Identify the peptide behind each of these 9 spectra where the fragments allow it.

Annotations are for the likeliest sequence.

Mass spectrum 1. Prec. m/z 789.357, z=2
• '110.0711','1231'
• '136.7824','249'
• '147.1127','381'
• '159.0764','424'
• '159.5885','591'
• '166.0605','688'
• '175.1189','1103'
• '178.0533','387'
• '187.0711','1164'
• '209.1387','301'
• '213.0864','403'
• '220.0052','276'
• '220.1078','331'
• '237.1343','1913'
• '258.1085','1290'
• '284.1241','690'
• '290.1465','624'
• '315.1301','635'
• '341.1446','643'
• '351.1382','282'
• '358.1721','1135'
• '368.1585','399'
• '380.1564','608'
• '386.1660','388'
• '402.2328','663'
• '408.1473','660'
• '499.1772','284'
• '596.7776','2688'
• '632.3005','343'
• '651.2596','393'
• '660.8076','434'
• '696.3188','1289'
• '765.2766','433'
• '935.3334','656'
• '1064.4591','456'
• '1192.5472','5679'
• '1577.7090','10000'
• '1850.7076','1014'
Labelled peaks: y1 147.1127 | y4 402.2328 | y11 1192.5472 | y11^2 596.7776 | y12^2 632.3005 | y13^2 660.8076 | y14^2 696.3188 | b2 187.0711 | b3 258.1085 | b4 315.1301 | b5 386.1660 | b10 935.3334 | b5-H2O 368.1585 | a2 159.0764 | a5 358.1721 | prec 1577.7090
Proposed peptide: GEAGAPGEEDIQGPTK, carrying a sodium ion in place of a proton (+21.982 Da) at an undetermined site (confidence 0.40)

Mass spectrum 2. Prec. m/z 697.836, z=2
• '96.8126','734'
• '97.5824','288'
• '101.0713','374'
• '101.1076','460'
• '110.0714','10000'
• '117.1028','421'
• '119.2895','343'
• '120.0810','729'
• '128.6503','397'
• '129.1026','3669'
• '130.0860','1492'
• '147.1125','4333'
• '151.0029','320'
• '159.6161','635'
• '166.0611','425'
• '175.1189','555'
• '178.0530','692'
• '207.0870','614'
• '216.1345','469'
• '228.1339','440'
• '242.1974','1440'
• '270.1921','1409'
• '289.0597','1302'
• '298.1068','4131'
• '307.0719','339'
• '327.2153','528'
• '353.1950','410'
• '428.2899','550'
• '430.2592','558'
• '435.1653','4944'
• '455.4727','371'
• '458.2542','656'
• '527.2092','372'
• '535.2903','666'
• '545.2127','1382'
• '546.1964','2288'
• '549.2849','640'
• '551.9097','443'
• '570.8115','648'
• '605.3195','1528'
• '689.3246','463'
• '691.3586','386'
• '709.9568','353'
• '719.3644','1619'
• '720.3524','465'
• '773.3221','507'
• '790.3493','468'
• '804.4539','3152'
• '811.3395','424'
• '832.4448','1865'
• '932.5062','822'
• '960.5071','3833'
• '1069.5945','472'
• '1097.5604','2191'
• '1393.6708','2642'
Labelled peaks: y1 147.1125 | y2 298.1068 | y3 435.1653 | y6 790.3493 | b2 270.1921 | b3 327.2153 | b4 458.2542 | b5 605.3195 | b6 719.3644 | b7 832.4448 | b8 960.5071 | b9 1097.5604 | b9^2 549.2849 | y1-H2O 129.1026 | y1-NH3 130.0860 | y4-H2O 545.2127 | y4-NH3 546.1964 | y6-NH3 773.3221 | a2 242.1974 | a4 430.2592 | a7 804.4539 | a8 932.5062 | prec-NH3^2 689.3246 | int(NI) 228.1339 | int(HC[+47.9847]) 289.0597 | Imm-Q 101.0713 | Imm-K 101.1076 | Imm-H 110.0714 | Imm-F 120.0810
Proposed peptide: RLGMFNIQHC[+47.9847]K (confidence 0.90)
Mods: trioxidation on C10
Formula: C58H95N19O17S2
Cleavages seen: 9 of 10
Species: Homo sapiens
Stretches of unproven order: R1-L2

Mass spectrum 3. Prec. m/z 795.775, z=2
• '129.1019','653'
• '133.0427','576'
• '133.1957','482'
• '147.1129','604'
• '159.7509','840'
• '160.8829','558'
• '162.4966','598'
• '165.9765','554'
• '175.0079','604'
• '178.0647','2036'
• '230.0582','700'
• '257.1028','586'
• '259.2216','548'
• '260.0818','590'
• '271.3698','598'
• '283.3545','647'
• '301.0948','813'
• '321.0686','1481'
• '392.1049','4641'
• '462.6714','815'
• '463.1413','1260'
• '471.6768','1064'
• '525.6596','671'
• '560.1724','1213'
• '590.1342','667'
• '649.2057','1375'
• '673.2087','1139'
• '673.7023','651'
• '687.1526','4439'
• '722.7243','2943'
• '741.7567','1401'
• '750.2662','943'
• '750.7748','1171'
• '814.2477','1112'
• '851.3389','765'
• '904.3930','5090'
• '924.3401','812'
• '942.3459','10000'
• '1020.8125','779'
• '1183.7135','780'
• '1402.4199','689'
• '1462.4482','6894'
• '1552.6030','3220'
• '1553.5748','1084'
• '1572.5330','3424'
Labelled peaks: y1 147.1129 | y7 942.3459 | y7^2 471.6768 | b2 321.0686 | b3 392.1049 | b4 463.1413 | b6 649.2057 | b9^2 525.6596 | b12^2 722.7243 | y1-H2O 129.1019 | y7-H2O 924.3401 | y7-H2O^2 462.6714 | a1 133.0427
Proposed peptide: C[+57.0215]C[+57.0215]AAADPHEC[+57.0215]YAK with a calcium ion in place of two protons (+37.947 Da); the site is not settled (confidence 0.90)
Species: Homo sapiens

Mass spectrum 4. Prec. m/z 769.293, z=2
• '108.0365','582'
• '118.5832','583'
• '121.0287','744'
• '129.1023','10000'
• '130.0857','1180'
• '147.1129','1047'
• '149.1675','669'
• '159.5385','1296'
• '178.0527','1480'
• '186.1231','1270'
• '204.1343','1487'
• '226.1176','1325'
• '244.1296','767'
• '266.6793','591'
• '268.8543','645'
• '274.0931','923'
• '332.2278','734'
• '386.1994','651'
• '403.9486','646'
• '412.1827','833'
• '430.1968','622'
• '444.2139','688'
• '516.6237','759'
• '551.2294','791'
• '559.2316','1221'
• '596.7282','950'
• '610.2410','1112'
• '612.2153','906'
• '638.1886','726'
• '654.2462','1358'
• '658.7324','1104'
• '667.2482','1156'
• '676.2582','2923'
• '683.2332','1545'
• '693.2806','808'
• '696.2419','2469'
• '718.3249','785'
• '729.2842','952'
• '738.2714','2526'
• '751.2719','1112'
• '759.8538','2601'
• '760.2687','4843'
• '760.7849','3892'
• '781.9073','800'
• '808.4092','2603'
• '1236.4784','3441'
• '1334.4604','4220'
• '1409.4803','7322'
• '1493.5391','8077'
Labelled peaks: y1 147.1129 | y2 204.1343 | y10 1236.4784 | y11^2 676.2582 | b4 430.1968 | b5 559.2316 | b11 1334.4604 | b12^2 696.2419 | y1-H2O 129.1023 | y1-NH3 130.0857 | y2-H2O 186.1231 | y10-NH3^2 610.2410 | y11-H2O^2 667.2482 | b4-H2O 412.1827 | b11-H2O^2 658.7324 | prec-NH3^2 760.7849
Proposed peptide: ADDKETC[+57.0215]FAEEGK, carrying a calcium ion in place of two protons (+37.947 Da) at an undetermined site (confidence 0.90)
Species: Homo sapiens

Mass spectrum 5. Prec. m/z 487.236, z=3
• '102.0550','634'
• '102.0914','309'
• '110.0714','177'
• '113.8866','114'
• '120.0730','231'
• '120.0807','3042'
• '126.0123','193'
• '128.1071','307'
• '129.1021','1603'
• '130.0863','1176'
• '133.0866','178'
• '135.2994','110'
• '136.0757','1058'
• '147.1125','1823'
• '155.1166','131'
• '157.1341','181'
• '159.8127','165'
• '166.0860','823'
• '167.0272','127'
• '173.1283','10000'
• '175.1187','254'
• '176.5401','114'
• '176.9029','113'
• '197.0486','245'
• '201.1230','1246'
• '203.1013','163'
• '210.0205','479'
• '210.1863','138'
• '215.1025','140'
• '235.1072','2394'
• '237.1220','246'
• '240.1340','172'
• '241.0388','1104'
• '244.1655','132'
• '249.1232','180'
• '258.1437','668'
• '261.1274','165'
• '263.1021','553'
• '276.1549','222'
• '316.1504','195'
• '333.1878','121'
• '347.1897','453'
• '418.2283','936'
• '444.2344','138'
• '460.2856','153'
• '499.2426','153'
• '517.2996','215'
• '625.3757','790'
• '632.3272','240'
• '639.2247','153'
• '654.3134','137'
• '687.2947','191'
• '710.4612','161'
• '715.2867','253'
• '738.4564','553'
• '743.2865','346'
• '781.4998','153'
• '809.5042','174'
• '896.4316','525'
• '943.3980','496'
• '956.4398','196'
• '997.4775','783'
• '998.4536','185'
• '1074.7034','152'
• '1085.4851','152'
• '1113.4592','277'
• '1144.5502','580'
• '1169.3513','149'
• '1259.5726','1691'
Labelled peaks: y1 147.1125 | y2 276.1549 | y3 347.1897 | y4 418.2283 | y5 517.2996 | y6 632.3272 | y8 896.4316 | y9 997.4775 | y9^2 499.2426 | y10 1144.5502 | y11 1259.5726 | b2 201.1230 | b3 316.1504 | b6 715.2867 | b8 943.3980 | y1-H2O 129.1021 | y1-NH3 130.0863 | y2-H2O 258.1437 | a2 173.1283 | a6 687.2947 | int(DV) 215.1025 | int(DF-CO) 235.1072 | int(FT) 249.1232 | int(DF) 263.1021 | Imm-E 102.0550 | Imm-F 120.0807
Proposed peptide: SLDFTELDVAAEK + a sodium ion in place of a proton (+21.982 Da) (site open) (confidence 0.90)
Species: Homo sapiens

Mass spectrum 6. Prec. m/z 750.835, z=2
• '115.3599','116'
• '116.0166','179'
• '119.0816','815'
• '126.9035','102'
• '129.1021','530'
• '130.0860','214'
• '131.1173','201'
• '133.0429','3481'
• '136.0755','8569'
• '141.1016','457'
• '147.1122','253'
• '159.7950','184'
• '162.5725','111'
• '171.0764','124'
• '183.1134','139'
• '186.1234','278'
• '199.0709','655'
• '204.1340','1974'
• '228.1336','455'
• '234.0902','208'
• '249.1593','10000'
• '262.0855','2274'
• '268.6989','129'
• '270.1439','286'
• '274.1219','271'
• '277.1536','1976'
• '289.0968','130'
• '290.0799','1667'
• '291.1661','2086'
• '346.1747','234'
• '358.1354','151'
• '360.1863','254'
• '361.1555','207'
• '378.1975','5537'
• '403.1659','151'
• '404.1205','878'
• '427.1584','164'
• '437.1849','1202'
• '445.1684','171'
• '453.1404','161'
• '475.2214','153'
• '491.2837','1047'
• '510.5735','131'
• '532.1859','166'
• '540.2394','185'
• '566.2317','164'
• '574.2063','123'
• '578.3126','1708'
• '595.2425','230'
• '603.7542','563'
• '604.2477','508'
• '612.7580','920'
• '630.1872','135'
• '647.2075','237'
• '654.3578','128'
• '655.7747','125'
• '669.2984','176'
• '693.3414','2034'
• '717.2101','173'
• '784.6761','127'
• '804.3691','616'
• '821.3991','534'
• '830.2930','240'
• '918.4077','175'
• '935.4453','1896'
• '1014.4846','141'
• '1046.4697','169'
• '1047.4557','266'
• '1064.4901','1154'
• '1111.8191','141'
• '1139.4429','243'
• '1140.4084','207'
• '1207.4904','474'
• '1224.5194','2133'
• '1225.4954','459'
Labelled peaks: none
Proposed peptide: not identified

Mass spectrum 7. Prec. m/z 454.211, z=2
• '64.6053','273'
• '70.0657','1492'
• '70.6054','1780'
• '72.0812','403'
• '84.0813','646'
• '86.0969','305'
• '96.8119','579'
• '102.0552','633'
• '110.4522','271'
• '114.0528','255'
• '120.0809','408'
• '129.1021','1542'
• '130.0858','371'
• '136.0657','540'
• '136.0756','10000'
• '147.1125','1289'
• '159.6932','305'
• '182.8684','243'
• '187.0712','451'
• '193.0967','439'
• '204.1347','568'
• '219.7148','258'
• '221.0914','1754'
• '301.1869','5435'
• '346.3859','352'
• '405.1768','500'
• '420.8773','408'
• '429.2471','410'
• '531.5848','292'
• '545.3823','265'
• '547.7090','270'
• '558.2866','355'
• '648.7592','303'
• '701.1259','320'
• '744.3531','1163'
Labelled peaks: y1 147.1125 | y2 204.1347 | y3 301.1869 | y5 429.2471 | y6 558.2866 | y8 744.3531 | b2 221.0914 | y1-H2O 129.1021 | y1-NH3 130.0858 | a2 193.0967 | int(GE) 187.0712 | Imm-P 70.0657 | Imm-K-NH3 84.0813 | Imm-E 102.0552 | Imm-Y 136.0756
Proposed peptide: YGEEGAPGK (confidence 0.99)
Mods: none
Formula: C39H58N10O15
Cleavages seen: 7 of 8
Species: Homo sapiens
Peptide ends: one end was not made by the enzyme
Stretches of unproven order: G5-A6

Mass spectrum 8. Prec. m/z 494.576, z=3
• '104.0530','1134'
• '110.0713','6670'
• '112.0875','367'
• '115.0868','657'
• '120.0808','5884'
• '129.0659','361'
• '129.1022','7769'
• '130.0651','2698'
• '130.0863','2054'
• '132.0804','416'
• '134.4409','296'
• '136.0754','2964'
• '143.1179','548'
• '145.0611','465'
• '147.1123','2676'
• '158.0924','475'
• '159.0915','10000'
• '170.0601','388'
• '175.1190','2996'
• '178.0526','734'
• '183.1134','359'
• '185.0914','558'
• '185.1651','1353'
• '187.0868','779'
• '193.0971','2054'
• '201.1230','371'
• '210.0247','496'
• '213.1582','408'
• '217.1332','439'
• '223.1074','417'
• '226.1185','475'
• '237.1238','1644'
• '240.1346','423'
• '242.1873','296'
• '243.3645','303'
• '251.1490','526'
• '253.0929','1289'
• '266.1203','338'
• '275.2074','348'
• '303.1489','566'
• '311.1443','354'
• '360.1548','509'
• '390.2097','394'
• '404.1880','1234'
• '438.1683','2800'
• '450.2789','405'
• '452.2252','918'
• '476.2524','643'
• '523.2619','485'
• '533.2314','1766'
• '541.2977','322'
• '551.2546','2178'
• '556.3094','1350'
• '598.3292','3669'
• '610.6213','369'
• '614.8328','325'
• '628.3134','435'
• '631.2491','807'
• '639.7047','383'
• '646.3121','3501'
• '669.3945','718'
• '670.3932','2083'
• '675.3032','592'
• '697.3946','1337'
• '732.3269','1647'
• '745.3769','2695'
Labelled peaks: y1 175.1190 | y3 404.1880 | y4 533.2314 | y5 646.3121 | y6 745.3769 | b2 253.0929 | b4 438.1683 | b5 551.2546 | y1-NH3 158.0924 | y5-H2O 628.3134 | a5 523.2619 | Imm-H 110.0713 | Imm-R-NH3 112.0875 | Imm-W 159.0915
Proposed peptide: HN[+0.9840]GQIWVLENDR (confidence 0.98)
Mods: deamidation on N2
Formula: C64H96N20O21
Cleavages seen: 8 of 11
Species: Homo sapiens
Stretches of unproven order: H1-N2, G3-Q4, N10-D11

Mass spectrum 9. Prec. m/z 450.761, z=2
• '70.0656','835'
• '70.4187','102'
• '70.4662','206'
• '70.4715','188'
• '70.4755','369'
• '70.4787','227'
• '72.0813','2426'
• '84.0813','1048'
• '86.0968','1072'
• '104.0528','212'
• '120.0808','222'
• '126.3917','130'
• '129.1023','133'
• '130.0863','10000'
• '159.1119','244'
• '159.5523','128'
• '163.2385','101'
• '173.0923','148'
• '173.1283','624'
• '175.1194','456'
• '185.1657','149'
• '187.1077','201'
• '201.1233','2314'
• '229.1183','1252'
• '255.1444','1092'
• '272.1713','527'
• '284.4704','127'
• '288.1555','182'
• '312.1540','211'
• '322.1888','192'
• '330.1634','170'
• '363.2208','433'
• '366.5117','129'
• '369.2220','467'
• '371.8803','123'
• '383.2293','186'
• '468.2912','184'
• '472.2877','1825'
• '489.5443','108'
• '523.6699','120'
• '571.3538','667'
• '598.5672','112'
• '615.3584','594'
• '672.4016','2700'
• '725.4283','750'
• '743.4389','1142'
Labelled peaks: y1 175.1194 | y2 272.1713 | y4 472.2877 | y5 571.3538 | b2 201.1233 | b3 330.1634 | y2-NH3 255.1444 | b3-H2O 312.1540 | a2 173.1283 | Imm-P 70.0656 | Imm-V 72.0813 | Imm-L/I 86.0968
Proposed peptide: ISEVVTPR (confidence 0.95)
Mods: none
Formula: C39H69N11O13
Cleavages seen: 5 of 7
Species: Homo sapiens
Peptide ends: one end was not made by the enzyme
Stretches of unproven order: I1-S2, V5-T6

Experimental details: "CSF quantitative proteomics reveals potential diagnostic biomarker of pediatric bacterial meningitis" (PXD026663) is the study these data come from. The biological source of the sample is Homo sapiens. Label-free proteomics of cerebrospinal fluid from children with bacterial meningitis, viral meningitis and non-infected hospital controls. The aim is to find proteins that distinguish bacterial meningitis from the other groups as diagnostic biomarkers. Digestion was done with trypsin. Spectrometer: Q Exactive. Fragments with a clear isotope pattern were recalculated as singly charged ions.